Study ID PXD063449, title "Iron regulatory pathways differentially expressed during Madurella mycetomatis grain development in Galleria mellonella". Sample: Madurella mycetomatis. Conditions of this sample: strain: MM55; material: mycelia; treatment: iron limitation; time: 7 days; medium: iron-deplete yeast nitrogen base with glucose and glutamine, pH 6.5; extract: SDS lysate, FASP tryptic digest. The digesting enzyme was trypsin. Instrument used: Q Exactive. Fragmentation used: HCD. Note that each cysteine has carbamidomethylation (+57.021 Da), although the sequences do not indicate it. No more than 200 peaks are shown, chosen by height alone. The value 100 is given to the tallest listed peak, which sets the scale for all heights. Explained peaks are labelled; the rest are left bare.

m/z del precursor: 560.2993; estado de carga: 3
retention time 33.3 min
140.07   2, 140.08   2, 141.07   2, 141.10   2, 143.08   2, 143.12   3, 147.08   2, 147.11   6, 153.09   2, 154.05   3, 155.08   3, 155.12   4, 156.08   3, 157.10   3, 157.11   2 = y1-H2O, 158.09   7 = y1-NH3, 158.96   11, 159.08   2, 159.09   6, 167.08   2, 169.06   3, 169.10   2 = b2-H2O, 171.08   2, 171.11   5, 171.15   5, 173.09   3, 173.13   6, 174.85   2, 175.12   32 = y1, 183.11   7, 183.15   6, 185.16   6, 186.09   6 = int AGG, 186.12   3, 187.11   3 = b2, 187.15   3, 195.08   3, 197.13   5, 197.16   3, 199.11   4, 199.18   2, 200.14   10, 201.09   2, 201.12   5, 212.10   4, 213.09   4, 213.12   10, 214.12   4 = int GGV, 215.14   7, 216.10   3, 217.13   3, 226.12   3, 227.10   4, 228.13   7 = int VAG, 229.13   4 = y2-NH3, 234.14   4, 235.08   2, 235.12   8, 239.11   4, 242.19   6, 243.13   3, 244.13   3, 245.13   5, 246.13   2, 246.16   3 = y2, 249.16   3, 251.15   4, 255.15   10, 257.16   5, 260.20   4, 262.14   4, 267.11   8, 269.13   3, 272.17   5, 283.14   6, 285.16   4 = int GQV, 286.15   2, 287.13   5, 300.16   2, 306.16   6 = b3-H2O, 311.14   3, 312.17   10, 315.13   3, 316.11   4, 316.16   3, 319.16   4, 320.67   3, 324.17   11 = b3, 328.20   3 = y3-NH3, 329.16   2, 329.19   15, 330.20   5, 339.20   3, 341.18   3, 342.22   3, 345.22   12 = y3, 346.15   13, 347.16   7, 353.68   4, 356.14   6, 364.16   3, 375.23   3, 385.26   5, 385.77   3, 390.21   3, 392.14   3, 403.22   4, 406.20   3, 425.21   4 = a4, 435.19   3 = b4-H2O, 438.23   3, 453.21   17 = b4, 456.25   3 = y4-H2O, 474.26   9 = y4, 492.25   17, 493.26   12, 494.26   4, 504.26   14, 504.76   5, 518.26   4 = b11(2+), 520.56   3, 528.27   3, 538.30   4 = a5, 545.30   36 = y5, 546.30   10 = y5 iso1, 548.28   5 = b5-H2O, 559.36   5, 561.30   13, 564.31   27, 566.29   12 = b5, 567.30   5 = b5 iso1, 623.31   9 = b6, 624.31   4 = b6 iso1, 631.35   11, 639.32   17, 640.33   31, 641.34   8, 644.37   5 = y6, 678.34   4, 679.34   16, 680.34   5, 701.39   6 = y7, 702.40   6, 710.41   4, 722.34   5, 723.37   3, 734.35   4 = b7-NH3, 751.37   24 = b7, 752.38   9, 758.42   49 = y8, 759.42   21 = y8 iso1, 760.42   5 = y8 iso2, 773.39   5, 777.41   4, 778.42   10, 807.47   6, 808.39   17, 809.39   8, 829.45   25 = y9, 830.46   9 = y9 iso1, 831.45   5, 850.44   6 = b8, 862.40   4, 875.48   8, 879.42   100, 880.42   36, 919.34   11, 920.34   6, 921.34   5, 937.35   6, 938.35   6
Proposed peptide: SVHELGQVAGGVAEVAR
Certainty: 99%
Modifications: none
Molecular formula: C71H119N23O24
Mass error: -2.2 ppm
Cleavages seen: 15 of 16
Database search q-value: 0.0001
Protein: UDP-galactose transporter (MMYC01_208259, A0A175VX10)
Position in protein: 197-213
Protein's organism: Madurella mycetomatis
Measured neutral mass: 1677.876 Da
Order not shown by the fragments: S1-V2
Another precursor seems to contribute: HPEEVDDDVFYGPR [z=3] - b2 (235.12); y2 (272.17); y3 (329.19); y4 (492.25); y5 (639.32); b8 (937.35)